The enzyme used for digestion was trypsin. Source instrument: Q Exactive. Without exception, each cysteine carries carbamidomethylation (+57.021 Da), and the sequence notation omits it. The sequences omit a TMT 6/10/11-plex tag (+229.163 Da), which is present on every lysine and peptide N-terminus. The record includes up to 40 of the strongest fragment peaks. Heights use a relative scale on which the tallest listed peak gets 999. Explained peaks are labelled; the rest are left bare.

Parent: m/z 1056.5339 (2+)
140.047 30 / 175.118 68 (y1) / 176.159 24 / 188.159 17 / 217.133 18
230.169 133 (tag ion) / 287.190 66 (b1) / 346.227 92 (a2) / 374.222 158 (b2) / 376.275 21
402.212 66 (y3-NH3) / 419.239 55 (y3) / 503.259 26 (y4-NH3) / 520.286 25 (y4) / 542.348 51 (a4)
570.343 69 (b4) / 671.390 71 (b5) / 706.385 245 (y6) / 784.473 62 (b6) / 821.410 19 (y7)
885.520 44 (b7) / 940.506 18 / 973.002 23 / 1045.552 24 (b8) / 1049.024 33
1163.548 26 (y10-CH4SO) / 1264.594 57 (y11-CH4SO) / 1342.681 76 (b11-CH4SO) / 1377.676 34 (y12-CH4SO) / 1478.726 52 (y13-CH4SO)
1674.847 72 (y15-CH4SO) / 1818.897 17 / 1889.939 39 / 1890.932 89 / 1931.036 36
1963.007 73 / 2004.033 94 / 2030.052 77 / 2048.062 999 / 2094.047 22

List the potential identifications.
GSPVTLTCM[Oxidation]VDSVTPFR, 0.99

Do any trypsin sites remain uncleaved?
None were missed.

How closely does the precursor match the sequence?
We calculate m/z 1056.5370, so the error is -2.9 ppm.